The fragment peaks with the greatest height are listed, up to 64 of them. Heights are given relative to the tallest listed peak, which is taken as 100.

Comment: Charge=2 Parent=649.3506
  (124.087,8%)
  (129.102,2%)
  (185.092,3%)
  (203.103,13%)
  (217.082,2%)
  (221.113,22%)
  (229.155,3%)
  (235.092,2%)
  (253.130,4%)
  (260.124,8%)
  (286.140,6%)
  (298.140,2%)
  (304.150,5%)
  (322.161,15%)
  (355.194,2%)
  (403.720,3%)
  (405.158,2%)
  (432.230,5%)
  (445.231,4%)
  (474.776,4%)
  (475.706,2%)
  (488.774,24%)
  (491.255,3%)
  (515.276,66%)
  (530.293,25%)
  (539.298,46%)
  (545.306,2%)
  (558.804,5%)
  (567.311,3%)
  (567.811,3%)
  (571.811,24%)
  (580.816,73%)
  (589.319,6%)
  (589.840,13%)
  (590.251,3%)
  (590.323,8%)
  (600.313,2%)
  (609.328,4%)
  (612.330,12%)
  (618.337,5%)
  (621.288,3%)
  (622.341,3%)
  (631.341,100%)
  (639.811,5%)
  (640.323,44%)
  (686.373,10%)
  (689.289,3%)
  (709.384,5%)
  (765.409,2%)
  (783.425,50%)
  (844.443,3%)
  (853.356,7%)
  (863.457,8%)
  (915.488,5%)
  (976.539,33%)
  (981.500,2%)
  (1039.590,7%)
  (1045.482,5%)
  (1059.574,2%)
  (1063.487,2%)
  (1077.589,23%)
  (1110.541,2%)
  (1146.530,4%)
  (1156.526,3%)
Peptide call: GVRAMPPPGLTTT
Confidence: confident
Close rivals: nothing close
Modifications: none
Monoisotopic mass: 1296.6860 Da
Residues the ladder does not order: G1-M5
Peaks accounted for: a2 = 129.102, y2-H2O = 203.103, y2 = 221.113, y3-H2O = 304.150, y3 = 322.161, b7++ = 355.194, b8++ = 403.720, b9++ = 432.230, b10++ = 488.774, b5 = 515.276, b11-H2O++ = 530.293, b11++ = 539.298, int. PPGLTT = 567.311, b12-H2O++ = 580.816, y6 = 589.319, b6 = 612.330, y7 = 686.373, b7 = 709.384, y8-H2O = 765.409, y8 = 783.425, b9 = 863.457, b10 = 976.539, b11-H2O = 1059.574, b11 = 1077.589

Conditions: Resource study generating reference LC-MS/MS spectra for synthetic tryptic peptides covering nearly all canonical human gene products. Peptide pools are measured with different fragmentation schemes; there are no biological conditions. Fragmentation type: HCD. Sample: chemically synthesised peptides.